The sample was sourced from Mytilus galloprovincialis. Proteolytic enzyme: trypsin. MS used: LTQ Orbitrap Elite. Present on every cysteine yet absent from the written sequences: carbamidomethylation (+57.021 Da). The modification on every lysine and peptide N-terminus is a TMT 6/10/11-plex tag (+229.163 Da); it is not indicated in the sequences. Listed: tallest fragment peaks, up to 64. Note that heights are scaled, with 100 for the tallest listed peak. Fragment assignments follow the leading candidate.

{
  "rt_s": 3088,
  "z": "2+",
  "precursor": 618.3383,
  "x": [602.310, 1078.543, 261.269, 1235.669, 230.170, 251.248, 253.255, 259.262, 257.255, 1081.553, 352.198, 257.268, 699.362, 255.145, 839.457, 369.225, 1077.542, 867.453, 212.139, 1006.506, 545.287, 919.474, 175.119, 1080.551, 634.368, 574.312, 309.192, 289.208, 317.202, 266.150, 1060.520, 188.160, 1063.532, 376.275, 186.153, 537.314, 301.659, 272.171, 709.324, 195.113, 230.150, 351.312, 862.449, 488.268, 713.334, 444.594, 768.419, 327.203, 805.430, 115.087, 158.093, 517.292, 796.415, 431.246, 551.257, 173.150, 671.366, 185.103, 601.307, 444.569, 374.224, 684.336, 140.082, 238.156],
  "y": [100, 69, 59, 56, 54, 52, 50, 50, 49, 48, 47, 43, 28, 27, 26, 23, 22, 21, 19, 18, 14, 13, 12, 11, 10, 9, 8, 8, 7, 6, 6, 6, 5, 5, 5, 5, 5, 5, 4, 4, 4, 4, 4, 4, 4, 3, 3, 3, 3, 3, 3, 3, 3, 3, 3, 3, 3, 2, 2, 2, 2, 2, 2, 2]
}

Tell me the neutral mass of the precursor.
The neutral mass is 1234.662 Da, from (m/z − 1.00728) × 2.

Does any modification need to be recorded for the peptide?
No, none.

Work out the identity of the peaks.
175.119 is y1 +R, 272.171 is y2 +P, 369.225 is y3 +P, 537.314 is y5 +PA, 634.368 is y6 +P, 805.430 is y9 +GGG, 862.449 is y10 +G, 919.474 is y11 +G, 317.202 is b1 +S, 374.224 is b2 +G, 431.246 is b3 +G, 488.268 is b4 +G, 545.287 is b5 +G, 602.310 is b6 +G, 699.362 is b7 +P, 796.415 is b8 +P, 867.453 is b9 +A, 158.093 is y1-NH3, 255.145 is y2-NH3, 352.198 is y3-NH3, 289.208 is a1, 517.292 is a5, 574.312 is a6, 671.366 is a7, 768.419 is a8, 839.457 is a9, 1235.669 is parent, 266.150 is PPA internal, 230.170 is cleaved tag

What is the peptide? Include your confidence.
SGGGGGPPAPPR (prob. 0.99)

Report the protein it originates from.
Selenoprotein K (MGAL_10B000665, A0A8B6CWR7), residues 59 to 70.

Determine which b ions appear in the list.
b1, b2, b3, b4, b5, b6, b7, b8 and b9.

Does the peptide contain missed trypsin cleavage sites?
No missed cleavages.

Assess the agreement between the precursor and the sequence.
-0.1 ppm, based on a calculated m/z of 618.3383.